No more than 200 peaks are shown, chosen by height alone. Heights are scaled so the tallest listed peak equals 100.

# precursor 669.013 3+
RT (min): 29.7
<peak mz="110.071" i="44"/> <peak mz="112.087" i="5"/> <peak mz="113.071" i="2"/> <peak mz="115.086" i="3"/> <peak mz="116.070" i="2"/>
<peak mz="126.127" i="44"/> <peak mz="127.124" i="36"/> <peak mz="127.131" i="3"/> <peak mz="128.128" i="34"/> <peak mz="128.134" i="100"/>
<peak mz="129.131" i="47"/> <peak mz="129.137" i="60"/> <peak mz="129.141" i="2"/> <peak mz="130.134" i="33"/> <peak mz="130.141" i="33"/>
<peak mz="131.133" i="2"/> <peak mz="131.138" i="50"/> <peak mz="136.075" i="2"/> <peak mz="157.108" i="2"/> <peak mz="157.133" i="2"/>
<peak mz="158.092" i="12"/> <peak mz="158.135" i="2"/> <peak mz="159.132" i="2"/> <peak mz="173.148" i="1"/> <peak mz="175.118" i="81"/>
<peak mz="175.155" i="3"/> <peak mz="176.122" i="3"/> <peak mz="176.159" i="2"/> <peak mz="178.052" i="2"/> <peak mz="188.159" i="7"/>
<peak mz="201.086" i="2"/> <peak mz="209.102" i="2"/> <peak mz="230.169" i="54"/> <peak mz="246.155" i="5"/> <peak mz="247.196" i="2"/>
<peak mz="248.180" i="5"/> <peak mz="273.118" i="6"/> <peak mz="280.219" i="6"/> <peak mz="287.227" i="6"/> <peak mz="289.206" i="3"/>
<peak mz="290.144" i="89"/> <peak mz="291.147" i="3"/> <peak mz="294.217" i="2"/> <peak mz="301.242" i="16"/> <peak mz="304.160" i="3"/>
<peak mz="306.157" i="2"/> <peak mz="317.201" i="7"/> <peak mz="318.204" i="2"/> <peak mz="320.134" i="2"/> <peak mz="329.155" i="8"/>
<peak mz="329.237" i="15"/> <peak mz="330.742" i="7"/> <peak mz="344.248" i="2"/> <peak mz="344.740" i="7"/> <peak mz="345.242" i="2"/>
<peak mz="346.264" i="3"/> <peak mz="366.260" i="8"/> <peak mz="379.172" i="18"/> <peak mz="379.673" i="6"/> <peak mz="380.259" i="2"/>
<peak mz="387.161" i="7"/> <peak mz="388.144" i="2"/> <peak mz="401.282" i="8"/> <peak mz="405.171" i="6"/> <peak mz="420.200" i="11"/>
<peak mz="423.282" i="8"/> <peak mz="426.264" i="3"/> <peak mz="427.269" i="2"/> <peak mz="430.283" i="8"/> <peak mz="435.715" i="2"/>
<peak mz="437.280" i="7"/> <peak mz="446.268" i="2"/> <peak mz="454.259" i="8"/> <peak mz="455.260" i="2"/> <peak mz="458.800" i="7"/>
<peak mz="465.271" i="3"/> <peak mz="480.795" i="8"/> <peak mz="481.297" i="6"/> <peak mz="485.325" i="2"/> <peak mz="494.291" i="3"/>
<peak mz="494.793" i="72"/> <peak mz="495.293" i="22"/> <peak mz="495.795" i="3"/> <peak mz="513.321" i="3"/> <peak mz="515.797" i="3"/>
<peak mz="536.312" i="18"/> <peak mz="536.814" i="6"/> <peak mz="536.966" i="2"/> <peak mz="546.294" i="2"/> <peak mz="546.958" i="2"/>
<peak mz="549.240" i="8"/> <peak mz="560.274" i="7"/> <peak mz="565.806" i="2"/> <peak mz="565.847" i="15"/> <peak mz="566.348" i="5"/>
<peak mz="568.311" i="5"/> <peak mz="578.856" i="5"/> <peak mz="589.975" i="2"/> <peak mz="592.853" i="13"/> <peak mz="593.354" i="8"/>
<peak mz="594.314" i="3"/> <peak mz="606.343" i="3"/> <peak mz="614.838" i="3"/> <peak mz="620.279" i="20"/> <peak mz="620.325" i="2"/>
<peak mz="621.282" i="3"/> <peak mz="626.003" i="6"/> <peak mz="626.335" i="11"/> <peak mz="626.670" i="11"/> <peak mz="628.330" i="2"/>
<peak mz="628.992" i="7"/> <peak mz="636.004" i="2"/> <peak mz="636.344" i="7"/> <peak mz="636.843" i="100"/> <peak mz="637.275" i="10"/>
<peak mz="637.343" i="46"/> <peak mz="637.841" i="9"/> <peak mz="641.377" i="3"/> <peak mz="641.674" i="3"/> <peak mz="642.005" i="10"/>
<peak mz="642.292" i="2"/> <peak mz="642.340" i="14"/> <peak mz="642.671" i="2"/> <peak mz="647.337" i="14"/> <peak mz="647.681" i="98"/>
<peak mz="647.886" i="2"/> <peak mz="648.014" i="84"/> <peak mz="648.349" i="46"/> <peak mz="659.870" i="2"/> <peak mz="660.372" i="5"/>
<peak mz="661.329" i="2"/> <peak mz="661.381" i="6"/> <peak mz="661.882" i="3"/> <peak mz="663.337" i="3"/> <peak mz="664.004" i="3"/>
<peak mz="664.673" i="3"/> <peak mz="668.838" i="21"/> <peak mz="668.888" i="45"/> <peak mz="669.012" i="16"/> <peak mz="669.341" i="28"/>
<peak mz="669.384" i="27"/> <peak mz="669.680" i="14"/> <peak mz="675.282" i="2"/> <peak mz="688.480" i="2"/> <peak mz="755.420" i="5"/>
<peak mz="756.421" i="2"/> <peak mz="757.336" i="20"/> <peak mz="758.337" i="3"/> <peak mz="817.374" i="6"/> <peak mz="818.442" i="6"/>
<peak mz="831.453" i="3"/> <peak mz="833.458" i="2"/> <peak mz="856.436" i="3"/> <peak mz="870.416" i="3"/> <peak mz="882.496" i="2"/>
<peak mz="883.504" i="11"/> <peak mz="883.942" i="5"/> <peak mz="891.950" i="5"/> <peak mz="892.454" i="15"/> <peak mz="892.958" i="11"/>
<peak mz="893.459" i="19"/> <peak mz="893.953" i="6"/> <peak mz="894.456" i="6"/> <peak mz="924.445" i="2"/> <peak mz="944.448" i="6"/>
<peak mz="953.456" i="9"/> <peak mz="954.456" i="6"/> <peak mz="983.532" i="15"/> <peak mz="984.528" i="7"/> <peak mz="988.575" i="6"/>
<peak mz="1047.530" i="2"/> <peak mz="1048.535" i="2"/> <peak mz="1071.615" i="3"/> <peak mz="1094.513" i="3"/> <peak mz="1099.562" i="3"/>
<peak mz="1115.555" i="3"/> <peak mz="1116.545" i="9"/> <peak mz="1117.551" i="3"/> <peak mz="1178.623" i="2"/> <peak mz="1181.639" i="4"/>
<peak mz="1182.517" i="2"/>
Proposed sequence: [+229.1629]-K[+229.1629]TANDM[+15.9949]IHAENMR
Match probability: 99%
Calculated monoisotopic mass: 2004.0287 Da; Backbone bonds with an ion: 12 of 12; Source protein: Moesin (Msn, P26041); Position in protein: 538-550
Ion assignments:
* 110.071 = imm(H)
* 112.087 = imm(R-NH3)
* 126.127 = reporter ion
* 127.124 = reporter ion
* 127.131 = reporter ion
* 128.128 = reporter ion
* 128.134 = reporter ion
* 129.131 = reporter ion
* 129.137 = reporter ion
* 129.141 = reporter ion
* 130.134 = reporter ion
* 130.141 = reporter ion
* 131.133 = reporter ion
* 131.138 = reporter ion
* 157.108 = y1-H2O
* 158.092 = y1-NH3
* 175.118 = y1
* 176.122 = y1 isotope
* 230.169 = whole tag
* 294.217 = b1++
* 306.157 = y2
* 344.740 = b2++
* 345.242 = b2++ isotope
* 379.172 = y6++
* 379.673 = y6++ isotope
* 380.259 = b3++
* 420.200 = y3
* 435.715 = y7++
* 437.280 = b4++
* 494.793 = b5++
* 495.293 = b5++ isotope
* 495.795 = b5++ 2nd isotope
* 549.240 = y4
* 568.311 = b6++
* 620.279 = y5
* 621.282 = y5 isotope
* 647.681 = prec-CH4SO+++
* 648.014 = prec-CH4SO+++ isotope
* 648.349 = prec-CH4SO+++ 2nd isotope
* 663.337 = prec-NH3+++
* 669.012 = prec+++
* 669.341 = prec+++ isotope
* 669.680 = prec+++ 2nd isotope
* 757.336 = y6
* 758.337 = y6 isotope
* 870.416 = y7
* 953.456 = y8-CH4SO
* 954.456 = y8-CH4SO isotope
* 988.575 = b5
* 1071.615 = b6-CH4SO

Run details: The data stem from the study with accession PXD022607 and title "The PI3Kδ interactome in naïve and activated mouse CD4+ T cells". Organism: Mus musculus. The sample: material: CD4+ T cell blasts; extract: streptavidin affinity purification; mixed: p110δ-AviTag vs control pull-down, unstimulated vs TCR-stimulated. Proteins were subjected to digestion with trypsin. Instrument and fragmentation method: Q Exactive Plus, HCD.